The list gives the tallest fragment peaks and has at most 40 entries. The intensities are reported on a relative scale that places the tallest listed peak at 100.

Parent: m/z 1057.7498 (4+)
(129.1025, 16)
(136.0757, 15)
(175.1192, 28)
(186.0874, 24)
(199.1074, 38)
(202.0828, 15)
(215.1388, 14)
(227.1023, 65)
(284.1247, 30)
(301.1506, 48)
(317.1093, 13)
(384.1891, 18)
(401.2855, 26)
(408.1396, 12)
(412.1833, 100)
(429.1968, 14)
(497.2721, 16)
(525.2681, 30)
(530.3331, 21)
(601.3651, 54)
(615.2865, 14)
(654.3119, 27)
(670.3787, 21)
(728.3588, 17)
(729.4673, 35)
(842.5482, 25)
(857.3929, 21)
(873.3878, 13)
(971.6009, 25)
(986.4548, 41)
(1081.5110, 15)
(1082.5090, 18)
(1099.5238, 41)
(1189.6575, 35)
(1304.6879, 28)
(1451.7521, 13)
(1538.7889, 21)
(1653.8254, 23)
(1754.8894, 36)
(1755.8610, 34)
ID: [Acetyl]-ASNDKGLEEIPEGQIESNYDEITDSFDSMELKAELLR (very likely, 90%)
Modifications: acetylation on the N-terminus
Chemical formula: C180H283N45O70S
Protein match: ATP-dependent RNA helicase eIF4A (ALT_1939, A0AAN4PDX1)
Protein positions: 2-38
Precursor neutral mass: 4226.970 Da
Assignments:
(129.1025, 16) "?"
(136.0757, 15) "imm(Y)"
(175.1192, 28) "y1"
(186.0874, 24) "int. GQ"
(199.1074, 38) "int. PE-CO"
(202.0828, 15) "int. SN"
(215.1388, 14) "int. IT"
(227.1023, 65) "int. PE"
(284.1247, 30) "int. PEG"
(301.1506, 48) "int. DKG"
(317.1093, 13) "int. SND"
(384.1891, 18) "?"
(401.2855, 26) "y3"
(408.1396, 12) "int. YDE"
(412.1833, 100) "int. PEGQ"
(429.1968, 14) "b8^2+"
(497.2721, 16) "?"
(525.2681, 30) "int. PEGQI"
(530.3331, 21) "y4"
(601.3651, 54) "y5"
(615.2865, 14) "?"
(654.3119, 27) "b12-H2O^2+"
(670.3787, 21) "?"
(728.3588, 17) "b7"
(729.4673, 35) "y6"
(842.5482, 25) "y7"
(857.3929, 21) "b8"
(873.3878, 13) "?"
(971.6009, 25) "y8"
(986.4548, 41) "b9"
(1081.5110, 15) "y28^3+"
(1082.5090, 18) "b10-NH3"
(1099.5238, 41) "b10"
(1189.6575, 35) "y10"
(1304.6879, 28) "y11"
(1451.7521, 13) "y12"
(1538.7889, 21) "y13"
(1653.8254, 23) "y14"
(1754.8894, 36) "y15"
(1755.8610, 34) "?"

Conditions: The enzyme used for digestion was trypsin. Mass spectrometer used: Q Exactive HF.